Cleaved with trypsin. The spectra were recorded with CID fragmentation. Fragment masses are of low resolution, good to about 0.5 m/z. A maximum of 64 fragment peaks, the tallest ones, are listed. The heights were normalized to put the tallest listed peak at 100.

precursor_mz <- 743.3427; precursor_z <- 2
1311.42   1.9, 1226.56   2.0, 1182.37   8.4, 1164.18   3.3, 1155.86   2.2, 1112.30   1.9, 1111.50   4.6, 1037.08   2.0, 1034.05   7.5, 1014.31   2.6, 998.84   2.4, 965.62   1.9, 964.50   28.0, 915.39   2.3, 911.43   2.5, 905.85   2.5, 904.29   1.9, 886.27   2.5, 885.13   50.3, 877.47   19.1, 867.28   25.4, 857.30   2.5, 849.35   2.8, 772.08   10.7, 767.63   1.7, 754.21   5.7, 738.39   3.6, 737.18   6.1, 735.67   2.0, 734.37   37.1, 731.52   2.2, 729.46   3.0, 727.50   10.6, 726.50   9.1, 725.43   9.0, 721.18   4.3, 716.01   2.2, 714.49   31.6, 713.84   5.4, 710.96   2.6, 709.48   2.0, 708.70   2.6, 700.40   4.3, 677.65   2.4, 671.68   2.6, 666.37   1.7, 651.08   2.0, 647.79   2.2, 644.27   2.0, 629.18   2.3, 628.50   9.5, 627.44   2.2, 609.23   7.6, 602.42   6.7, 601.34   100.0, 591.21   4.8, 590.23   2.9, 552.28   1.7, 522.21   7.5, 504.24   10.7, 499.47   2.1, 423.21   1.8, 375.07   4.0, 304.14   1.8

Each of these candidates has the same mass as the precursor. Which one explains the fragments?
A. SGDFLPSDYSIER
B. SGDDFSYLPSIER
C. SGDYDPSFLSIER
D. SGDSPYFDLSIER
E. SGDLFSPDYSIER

Candidate B. How many b and y ions does each candidate match? 6 for A, 16 for B, 7 for C, 8 for D and 6 for E.

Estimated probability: 90%
Ion assignments: y2 at 304.14, b4 at 375.07, y4 at 504.24, b5 at 522.21, b6-18 at 591.21, y5 at 601.34, y5+i at 602.42, b6 at 609.23, y6 at 714.49, p-18(2+) at 734.37, b7-18 at 754.21, b7 at 772.08, b8-18 at 867.28, y7 at 877.47, y8 at 964.50, y8+i at 965.62, y9 at 1111.50, y9+i at 1112.30, b11 at 1182.37, y10 at 1226.56